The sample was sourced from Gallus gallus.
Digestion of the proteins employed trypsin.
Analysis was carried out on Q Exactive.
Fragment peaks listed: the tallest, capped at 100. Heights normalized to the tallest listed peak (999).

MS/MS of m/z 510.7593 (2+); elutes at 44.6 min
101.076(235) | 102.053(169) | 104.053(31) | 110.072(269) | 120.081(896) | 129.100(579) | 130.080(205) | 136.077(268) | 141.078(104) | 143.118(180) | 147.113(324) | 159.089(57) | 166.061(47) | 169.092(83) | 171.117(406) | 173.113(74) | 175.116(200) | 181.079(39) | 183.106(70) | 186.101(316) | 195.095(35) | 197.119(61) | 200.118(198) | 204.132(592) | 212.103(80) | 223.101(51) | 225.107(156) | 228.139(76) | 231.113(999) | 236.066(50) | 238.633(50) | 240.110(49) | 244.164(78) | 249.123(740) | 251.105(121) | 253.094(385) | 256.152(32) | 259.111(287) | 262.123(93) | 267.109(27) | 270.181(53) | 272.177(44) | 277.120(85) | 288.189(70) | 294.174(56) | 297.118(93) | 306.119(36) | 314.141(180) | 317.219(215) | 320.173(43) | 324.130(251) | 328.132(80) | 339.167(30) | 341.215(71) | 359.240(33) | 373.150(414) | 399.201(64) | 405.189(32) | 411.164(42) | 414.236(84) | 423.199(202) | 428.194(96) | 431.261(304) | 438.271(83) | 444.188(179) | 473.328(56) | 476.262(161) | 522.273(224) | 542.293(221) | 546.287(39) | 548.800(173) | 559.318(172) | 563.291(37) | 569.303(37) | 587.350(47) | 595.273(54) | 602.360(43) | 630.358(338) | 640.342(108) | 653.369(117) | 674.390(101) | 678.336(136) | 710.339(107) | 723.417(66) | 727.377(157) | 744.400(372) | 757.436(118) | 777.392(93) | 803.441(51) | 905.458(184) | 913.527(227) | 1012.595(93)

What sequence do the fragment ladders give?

The precursor at m/z 510.7593, charge 2+, has a neutral mass of 1019.504 Da.

The y series goes from the C-terminus, and its starting value is water plus a proton (19.018):
y1 147.113: +128.095 = K
y2 204.132: +57.019 = G
y3 317.219: +113.087 = L/I
y4 431.261: +114.042 = N
y5 559.318: +128.057 = Q
y6 630.358: +71.040 = A
y7 744.400: +114.042 = N
From the final y ion to the whole peptide (MH+): 276.11 = a gap that fits E + F (order open)

These singly charged ions give only part of the sequence: [276.11]NAQNLGK. Read L as L or I.

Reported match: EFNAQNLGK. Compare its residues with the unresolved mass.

The gap of 276.11 is EF, calculated 276.111.
Its calculated mass is 1019.504 Da, and the precursor gives 1019.504.

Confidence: 99%
Annotation: 102.053 a(1)+, 120.081 F immonium, 147.113 y(1)+, 204.132 y(2)+, 249.123 a(2)+, 259.111 b(2)-H2O+, 277.120 b(2)+, 317.219 y(3)+, 373.150 b(3)-H2O+, 414.236 y(4)-NH3+, 431.261 y(4)+, 444.188 b(4)-H2O+, 542.293 y(5)-NH3+, 559.318 y(5)+, 630.358 y(6)+, 727.377 y(7)-NH3+, 744.400 y(7)+